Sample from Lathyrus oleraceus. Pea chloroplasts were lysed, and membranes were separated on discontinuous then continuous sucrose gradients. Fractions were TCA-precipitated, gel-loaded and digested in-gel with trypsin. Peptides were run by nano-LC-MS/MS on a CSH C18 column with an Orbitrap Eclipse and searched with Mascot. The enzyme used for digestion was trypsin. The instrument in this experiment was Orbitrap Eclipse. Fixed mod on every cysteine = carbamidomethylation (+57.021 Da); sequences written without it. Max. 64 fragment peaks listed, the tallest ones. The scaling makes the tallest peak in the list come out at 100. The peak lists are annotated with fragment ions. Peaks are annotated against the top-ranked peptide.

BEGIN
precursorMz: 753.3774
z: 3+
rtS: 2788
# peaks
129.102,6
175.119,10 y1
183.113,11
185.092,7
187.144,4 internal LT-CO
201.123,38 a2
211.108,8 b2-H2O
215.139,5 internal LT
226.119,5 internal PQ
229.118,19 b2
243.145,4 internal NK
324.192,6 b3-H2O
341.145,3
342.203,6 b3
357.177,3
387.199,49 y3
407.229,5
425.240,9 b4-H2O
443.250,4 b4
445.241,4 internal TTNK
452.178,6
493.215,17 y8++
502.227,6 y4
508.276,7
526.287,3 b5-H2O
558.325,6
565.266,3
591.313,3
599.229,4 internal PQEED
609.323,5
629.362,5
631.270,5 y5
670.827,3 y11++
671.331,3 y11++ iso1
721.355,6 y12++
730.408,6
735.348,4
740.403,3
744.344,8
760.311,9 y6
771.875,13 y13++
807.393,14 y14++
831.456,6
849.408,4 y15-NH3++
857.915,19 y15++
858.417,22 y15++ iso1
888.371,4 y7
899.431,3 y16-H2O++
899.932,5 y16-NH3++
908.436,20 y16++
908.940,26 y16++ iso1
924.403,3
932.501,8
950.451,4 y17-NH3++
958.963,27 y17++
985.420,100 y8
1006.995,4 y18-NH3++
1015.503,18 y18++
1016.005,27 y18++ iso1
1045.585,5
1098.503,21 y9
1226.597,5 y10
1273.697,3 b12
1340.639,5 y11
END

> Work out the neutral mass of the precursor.
2257.110 Da, i.e. (m/z − 1.00728) × 3.

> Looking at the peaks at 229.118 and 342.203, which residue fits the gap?
Delta = 113.085; match: leucine or isoleucine (L/I) (residue mass 113.084).

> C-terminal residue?
R (arginine).

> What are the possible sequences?
EVLTTTATTNKLPQEEDPDR
Confidence: confident
Close rivals: -

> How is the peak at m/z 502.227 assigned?
m/z 502.227 is labelled y4, which refers to the last 4 residues (DPDR), charge 1+.

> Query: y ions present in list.
y1, y3, y4, y5, y6, y7, y8, y9, y10, y11, y12, y13, y14, y15, y16, y17 and y18.

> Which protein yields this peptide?
ALBINO3-like protein 1 (KIW84_052808, A0A9D4WQV0, Pisum sativum), residues 508 to 527.

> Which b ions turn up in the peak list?
b2, b3, b4 and b12.